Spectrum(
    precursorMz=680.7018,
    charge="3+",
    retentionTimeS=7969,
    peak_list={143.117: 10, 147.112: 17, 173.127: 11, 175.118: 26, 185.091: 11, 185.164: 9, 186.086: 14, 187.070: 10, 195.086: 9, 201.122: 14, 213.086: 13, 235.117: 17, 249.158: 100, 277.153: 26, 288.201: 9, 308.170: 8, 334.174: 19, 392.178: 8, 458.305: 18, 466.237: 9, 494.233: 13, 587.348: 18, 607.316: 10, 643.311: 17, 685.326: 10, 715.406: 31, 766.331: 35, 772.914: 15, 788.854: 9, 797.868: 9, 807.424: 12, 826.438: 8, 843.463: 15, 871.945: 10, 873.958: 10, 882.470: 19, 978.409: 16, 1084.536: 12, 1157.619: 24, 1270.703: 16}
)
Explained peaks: 175.118 [y1], 288.201 [y2], 458.305 [y4], 587.348 [y5], 715.406 [y6], 843.463 [y7], 1157.619 [y10], 1270.703 [y11], 882.470 [y16^2+], 277.153 [b2], 392.178 [b3], 1084.536 [b10], 826.438 [y7-NH3], 873.958 [y16-NH3^2+], 249.158 [a2], 173.127 [internal LS-CO], 187.070 [internal DA], 195.086 [internal GH], 201.122 [internal LS], 308.170 [internal LGH]
Interpretation: YLDALGHLSNLQQEGLIR, 99%
Modifications: none | Chemical formula: C90H146N26O28 | Calculated mass: 2039.0800 Da | Precursor error: +1.8 ppm | Share of listed intensity explained: 59% | Bond coverage: 11 of 17 | Protein match: Aldo-keto reductase family 1 member B7-like (LOC115585596, A0A671VUF3) | Species: Sparus aurata | Precursor neutral mass: 2039.084 Da | Stretches of unproven order: Y1-L2, A4-H7, S9-N10, G15-L16

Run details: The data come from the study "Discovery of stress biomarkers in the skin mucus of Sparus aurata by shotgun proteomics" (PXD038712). Organism of origin: Sparus aurata. Experimental condition: material: skin mucus; treatment: hypoxia. Peptides were generated by digestion with trypsin. Data acquired on Q Exactive.